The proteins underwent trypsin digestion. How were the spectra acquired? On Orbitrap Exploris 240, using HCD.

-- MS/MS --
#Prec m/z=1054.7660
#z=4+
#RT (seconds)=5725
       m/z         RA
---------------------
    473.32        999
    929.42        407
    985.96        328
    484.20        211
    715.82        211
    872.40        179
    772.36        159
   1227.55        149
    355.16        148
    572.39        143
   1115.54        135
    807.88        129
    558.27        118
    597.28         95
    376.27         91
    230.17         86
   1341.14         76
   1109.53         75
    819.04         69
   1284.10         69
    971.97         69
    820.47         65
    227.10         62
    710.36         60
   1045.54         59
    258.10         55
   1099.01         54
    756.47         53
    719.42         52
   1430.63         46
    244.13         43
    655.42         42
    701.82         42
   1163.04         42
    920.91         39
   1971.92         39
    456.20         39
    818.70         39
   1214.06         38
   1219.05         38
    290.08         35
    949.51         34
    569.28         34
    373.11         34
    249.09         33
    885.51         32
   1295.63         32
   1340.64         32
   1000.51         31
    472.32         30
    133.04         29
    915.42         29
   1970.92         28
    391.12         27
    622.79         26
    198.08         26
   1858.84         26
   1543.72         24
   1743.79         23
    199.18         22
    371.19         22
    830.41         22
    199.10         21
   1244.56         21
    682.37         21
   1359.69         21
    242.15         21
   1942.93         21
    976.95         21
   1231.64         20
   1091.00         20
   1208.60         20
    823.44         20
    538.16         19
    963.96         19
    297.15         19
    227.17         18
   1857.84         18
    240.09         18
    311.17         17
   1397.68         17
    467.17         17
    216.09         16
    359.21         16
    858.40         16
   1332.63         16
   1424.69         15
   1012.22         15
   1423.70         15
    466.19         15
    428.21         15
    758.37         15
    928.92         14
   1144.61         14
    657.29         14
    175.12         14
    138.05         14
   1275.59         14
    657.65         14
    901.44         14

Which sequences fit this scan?
[TMT6plex]-EERGEAVDEGEIAENLPEQEILIQSVC[Carbamidomethyl]ETM[Oxidation]VPK[TMT6plex]
Confidence in the match: very high, 99%

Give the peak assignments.
133.04  immonium C(cam)
198.08  internal-QS-H2O
199.10  internal-PE-CO
199.18  internal-IL-CO
216.09  internal-QS
227.10  internal-PE
227.17  internal-IL
230.17  tag ion
240.09  internal-EQ-H2O
242.15  internal-IQ
249.09  internal-TM[Oxidation]
258.10  internal-EQ
290.08  internal-C[Carbamidomethyl]E
355.16  internal-PEQ
359.21  b1
371.19  internal-QEI
373.11  internal-C[Carbamidomethyl]ET-H2O
376.27  y1
391.12  internal-C[Carbamidomethyl]ET
428.21  internal-IAEN
473.32  y2
484.20  internal-PEQE
538.16  internal-C[Carbamidomethyl]ETM[Oxidation]
558.27  b8^2
572.39  y3
597.28  internal-PEQEI
622.79  b9^2
655.42  y4-CH4SO
710.36  internal-PEQEIL
715.82  b11^2
719.42  y4
756.47  y5-CH4SO
772.36  b12^2
807.88  b13^2
820.47  y5
830.41  b5
872.40  b14^2
885.51  y6-CH4SO
901.44  b6
920.91  b15-NH3^2
929.42  b15^2
949.51  y6
976.95  b16-H2O^2
985.96  b16^2
1000.51  b7
1045.54  y7-CH4SO
1099.01  b18^2
1109.53  y7
1115.54  b8
1144.61  y8-CH4SO
1163.04  b19^2
1208.60  y8
1219.05  b20-NH3^2
1227.55  b20^2
1231.64  y9-CH4SO
1244.56  b9
1275.59  b21-NH3^2
1284.10  b21^2
1295.63  y9
1340.64  b22^2
1341.14  b22^2 iso1
1359.69  y10-CH4SO
1423.70  y10
1424.69  y10 iso1
1430.63  b11
1543.72  b12
1743.79  b14
1857.84  b15
1858.84  b15 iso1
1942.93  a16
1970.92  b16
1971.92  b16 iso1